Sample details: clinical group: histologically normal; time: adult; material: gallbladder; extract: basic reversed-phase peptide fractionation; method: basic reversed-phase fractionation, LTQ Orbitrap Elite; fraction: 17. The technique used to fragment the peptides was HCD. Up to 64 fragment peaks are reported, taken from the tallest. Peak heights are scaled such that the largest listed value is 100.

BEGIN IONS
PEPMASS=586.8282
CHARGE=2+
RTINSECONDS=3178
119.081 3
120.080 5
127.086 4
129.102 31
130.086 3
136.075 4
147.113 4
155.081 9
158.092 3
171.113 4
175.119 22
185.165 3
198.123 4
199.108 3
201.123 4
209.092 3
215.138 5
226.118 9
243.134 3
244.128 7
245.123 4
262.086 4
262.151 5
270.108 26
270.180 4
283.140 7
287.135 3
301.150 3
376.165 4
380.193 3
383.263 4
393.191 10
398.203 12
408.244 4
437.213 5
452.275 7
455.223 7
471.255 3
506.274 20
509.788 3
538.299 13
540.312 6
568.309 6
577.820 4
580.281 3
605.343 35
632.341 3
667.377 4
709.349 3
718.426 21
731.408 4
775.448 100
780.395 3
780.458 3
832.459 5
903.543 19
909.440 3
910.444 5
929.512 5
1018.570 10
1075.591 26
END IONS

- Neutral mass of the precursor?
  A neutral mass of 1171.642 Da follows from (m/z − 1.00728) × 2.

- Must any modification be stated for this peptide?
  None to report.

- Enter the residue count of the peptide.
  The peptide has 11 residues.

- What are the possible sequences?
  PGDKGLVLMSR (99%)

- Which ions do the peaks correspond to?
  127.086: a2 | 155.081: b2 | 158.092: y1-NH3 | 171.113: internal GL | 175.119: y1 | 244.128: internal DK | 245.123: y2-NH3 | 262.151: y2 | 270.108: b3 | 270.180: internal GLV | 301.150: internal GDK | 376.165: y3-NH3 | 380.193: b4-H2O | 383.263: internal GLVL | 393.191: y3 | 398.203: b4 | 437.213: b5-H2O | 452.275: y8++ | 455.223: b5 | 506.274: y4 | 509.788: y9++ | 538.299: y10++ | 540.312: a6 | 568.309: b6 | 577.820: precursor-H2O++ | 605.343: y5 | 667.377: b7 | 718.426: y6 | 775.448: y7 | 780.458: b8 | 903.543: y8 | 1018.570: y9 | 1075.591: y10